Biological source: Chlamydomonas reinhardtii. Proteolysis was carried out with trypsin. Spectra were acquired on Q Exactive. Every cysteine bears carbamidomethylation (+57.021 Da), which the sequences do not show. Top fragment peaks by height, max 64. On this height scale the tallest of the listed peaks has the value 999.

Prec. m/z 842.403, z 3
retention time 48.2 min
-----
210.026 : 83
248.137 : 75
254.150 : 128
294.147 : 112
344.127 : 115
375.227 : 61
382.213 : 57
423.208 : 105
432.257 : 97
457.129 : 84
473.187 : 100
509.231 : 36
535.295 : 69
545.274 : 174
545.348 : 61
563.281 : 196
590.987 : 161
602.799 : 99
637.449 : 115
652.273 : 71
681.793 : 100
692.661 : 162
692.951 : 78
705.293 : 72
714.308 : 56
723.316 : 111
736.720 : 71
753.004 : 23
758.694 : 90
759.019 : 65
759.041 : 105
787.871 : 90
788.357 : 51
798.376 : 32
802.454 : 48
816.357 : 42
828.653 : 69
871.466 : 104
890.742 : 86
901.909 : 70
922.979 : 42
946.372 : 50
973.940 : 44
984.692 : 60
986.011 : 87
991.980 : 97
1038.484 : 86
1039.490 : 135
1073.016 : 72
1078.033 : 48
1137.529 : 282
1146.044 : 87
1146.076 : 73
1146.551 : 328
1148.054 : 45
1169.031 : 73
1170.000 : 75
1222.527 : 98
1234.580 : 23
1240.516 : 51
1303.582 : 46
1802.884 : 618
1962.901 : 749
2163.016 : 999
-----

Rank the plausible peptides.
AYQSLCPSEWVESWQELREK
How sure: 99%
Runners-up: none

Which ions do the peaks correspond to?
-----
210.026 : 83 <?>
248.137 : 75 <?>
254.150 : 128 <?>
294.147 : 112 <?>
344.127 : 115 <?>
375.227 : 61 <?>
382.213 : 57 <?>
423.208 : 105 <?>
432.257 : 97 <y3+>
457.129 : 84 <?>
473.187 : 100 <?>
509.231 : 36 <?>
535.295 : 69 <?>
545.274 : 174 <b5-H2O+>
545.348 : 61 <y4+>
563.281 : 196 <b5+>
590.987 : 161 <?>
602.799 : 99 <y9++>
637.449 : 115 <?>
652.273 : 71 <?>
681.793 : 100 <?>
692.661 : 162 <?>
692.951 : 78 <?>
705.293 : 72 <b6-H2O+>
714.308 : 56 <?>
723.316 : 111 <b6+>
736.720 : 71 <?>
753.004 : 23 <?>
758.694 : 90 <?>
759.019 : 65 <?>
759.041 : 105 <?>
787.871 : 90 <?>
788.357 : 51 <?>
798.376 : 32 <?>
802.454 : 48 <y6+>
816.357 : 42 <?>
828.653 : 69 <?>
871.466 : 104 <?>
890.742 : 86 <?>
901.909 : 70 <?>
922.979 : 42 <?>
946.372 : 50 <?>
973.940 : 44 <?>
984.692 : 60 <?>
986.011 : 87 <?>
991.980 : 97 <?>
1038.484 : 86 <y16++>
1039.490 : 135 <?>
1073.016 : 72 <y17-H2O++>
1078.033 : 48 <?>
1137.529 : 282 <y18-NH3++>
1146.044 : 87 <y18++>
1146.076 : 73 <?>
1146.551 : 328 <?>
1148.054 : 45 <?>
1169.031 : 73 <?>
1170.000 : 75 <?>
1222.527 : 98 <b10+>
1234.580 : 23 <?>
1240.516 : 51 <?>
1303.582 : 46 <b11-H2O+>
1802.884 : 618 <y14+>
1962.901 : 749 <y15+>
2163.016 : 999 <y17+>
-----

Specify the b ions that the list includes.
b5, b6 and b10.

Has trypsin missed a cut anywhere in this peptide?
Uncut after R18; total 1.